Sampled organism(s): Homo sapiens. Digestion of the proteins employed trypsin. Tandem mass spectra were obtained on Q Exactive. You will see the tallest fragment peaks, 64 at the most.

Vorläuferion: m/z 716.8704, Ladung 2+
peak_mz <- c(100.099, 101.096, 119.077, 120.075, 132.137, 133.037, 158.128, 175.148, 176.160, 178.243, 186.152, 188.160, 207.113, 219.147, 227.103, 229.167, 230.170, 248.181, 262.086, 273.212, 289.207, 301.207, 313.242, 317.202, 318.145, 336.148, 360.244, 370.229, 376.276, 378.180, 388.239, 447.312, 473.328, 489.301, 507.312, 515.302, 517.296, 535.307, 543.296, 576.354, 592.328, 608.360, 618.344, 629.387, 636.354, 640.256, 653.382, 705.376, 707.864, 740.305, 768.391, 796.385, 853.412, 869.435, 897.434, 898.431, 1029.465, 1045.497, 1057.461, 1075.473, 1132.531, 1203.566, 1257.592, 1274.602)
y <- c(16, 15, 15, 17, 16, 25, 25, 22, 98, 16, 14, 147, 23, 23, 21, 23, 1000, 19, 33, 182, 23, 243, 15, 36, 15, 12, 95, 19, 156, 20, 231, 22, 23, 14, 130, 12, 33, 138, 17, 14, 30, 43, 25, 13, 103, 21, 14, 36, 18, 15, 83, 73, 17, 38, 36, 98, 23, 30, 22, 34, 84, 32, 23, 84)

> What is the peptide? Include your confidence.
[+229.1629]-ASFTC[+57.0215]TC[+57.0215]K[+229.1629] - very strong, 99%

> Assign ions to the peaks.
376.276 -> y(1) | 898.431 -> y(5) | 1045.497 -> y(6) | 1132.531 -> y(7) | 301.207 -> b(1) | 388.239 -> b(2) | 535.307 -> b(3) | 636.354 -> b(4) | 796.385 -> b(5) | 897.434 -> b(6) | 1057.461 -> b(7) | 370.229 -> b(2)-H2O | 517.296 -> b(3)-H2O | 618.344 -> b(4)-H2O | 273.212 -> a(1) | 360.244 -> a(2) | 507.312 -> a(3) | 608.360 -> a(4) | 768.391 -> a(5) | 869.435 -> a(6) | 1029.465 -> a(7) | 707.864 -> prec-H2O²⁺ | 262.086 -> int TC[+57.0215] | 230.170 -> cleaved tag

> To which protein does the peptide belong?
Vitamin K-dependent protein S (PROS1, P07225), residues 139 to 146.

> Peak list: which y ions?
y1, y5, y6 and y7.